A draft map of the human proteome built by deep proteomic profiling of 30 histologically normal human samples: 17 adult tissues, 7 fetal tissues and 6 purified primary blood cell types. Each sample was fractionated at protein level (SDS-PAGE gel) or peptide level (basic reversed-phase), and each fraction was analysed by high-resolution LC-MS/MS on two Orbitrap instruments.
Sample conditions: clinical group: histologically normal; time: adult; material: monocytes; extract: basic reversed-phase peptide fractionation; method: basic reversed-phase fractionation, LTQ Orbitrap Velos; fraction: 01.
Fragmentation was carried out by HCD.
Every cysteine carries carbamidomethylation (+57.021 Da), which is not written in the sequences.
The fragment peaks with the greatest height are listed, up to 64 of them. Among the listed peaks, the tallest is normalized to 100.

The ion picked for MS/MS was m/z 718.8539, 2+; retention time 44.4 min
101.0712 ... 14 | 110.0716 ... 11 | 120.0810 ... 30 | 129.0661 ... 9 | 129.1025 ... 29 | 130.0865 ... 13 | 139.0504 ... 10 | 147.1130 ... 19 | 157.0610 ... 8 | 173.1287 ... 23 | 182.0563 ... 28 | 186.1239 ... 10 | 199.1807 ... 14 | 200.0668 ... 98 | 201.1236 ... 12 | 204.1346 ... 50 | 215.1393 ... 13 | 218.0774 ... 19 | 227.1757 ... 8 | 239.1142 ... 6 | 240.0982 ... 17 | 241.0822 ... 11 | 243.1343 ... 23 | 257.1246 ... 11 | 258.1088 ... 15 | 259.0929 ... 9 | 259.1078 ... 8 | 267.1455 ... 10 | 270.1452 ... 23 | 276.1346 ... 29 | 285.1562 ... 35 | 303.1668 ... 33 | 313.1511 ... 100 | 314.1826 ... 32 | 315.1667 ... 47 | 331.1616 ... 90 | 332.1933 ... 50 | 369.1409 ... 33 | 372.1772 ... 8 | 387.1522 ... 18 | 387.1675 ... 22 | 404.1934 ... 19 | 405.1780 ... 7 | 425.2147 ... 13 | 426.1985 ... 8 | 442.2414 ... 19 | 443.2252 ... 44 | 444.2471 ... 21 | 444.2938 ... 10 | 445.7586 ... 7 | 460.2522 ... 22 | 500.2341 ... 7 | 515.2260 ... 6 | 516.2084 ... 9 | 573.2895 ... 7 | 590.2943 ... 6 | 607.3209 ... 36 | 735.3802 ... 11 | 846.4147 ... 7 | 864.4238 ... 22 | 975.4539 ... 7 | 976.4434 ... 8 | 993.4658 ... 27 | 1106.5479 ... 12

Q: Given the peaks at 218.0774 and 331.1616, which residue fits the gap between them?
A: The observed gap, 113.0842, agrees with the residue mass of leucine or isoleucine (L/I), 113.0841.

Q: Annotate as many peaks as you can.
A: 101.07 -> Q immonium, 120.08 -> F immonium, 129.10 -> y1-H2O+, 130.09 -> y1-NH3+, 147.11 -> y1+, 173.13 -> int. SL-CO, 186.12 -> y2-H2O+, 199.18 -> int. LL-CO, 200.07 -> b2-H2O+, 201.12 -> int. SL, 204.13 -> y2+, 215.14 -> int. LE-CO, 218.08 -> b2+, 227.18 -> int. LL, 240.10 -> int. EQ-H2O, 241.08 -> int. EE-H2O, 243.13 -> int. LE, 257.12 -> int. QQ, 258.11 -> int. EQ, 259.09 -> int. EE, 276.13 -> int. QF, 303.17 -> a3+, 313.15 -> b3-H2O+, 314.18 -> y3-H2O+, 315.17 -> y3-NH3+, 331.16 -> b3+, 332.19 -> y3+, 369.14 -> int. EEQ-H2O, 372.18 -> int. LEE, 387.15 -> int. EEQ, 387.17 -> int. EQF-H2O, 404.19 -> int. QFQ, 405.18 -> int. EQF, 442.24 -> y4-H2O+, 443.23 -> y4-NH3+, 444.25 -> b4+, 460.25 -> y4+, 500.23 -> int. LEEQ, 573.29 -> b5+, 590.29 -> y5-NH3+, 607.32 -> y5+, 735.38 -> y6+, 846.41 -> y7-H2O+, 864.42 -> y7+, 975.45 -> y8-H2O+, 976.44 -> y8-NH3+, 993.47 -> y8+, 1106.55 -> y9+

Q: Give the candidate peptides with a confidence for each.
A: [Carbamyl]-SSLLEEQFQQGK, almost certain